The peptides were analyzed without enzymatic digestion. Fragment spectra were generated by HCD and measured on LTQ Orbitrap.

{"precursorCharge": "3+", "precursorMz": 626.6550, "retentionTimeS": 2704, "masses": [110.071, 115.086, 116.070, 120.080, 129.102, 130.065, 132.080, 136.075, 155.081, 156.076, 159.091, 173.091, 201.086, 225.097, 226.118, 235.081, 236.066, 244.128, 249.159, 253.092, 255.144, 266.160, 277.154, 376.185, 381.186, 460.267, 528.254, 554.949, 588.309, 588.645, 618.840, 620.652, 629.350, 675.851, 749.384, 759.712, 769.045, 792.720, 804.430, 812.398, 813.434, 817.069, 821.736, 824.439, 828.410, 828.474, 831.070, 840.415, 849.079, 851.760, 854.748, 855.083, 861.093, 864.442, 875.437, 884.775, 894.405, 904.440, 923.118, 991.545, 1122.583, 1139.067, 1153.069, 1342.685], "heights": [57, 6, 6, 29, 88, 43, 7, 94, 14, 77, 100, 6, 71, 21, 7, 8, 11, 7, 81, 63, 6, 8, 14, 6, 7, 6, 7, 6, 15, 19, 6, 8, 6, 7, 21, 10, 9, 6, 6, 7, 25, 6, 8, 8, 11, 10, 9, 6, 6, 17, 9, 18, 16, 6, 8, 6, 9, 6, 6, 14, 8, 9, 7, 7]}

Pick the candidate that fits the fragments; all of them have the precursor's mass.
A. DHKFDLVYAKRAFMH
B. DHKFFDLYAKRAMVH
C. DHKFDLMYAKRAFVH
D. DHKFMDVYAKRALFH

Result: C, DHKFDLMYAKRAFVH. Matching b and y ions: 8 for A, 9 for B, 13 for C and 7 for D.

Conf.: 0.99
Ion assignments: 136.075 -> imm. Y | 156.076 -> y1 | 253.092 -> b2 | 110.071 -> imm. H | 120.080 -> imm. F | 813.434 -> y13^2 | 749.384 -> y12^2 | 225.097 -> a2 | 588.645 -> y14^3 isotope | 588.309 -> y14^3 | 991.545 -> y8 | 828.474 -> y7 | 620.652 -> parent-18^3 | 1122.583 -> y9 | 235.081 -> b2-18 | 381.186 -> b3 | 812.398 -> b13^2 | 528.254 -> b4 | 675.851 -> y11^2 | 804.430 -> y13-18^2 | 255.144 -> y2 | 376.185 -> FDL internal | 629.350 -> y5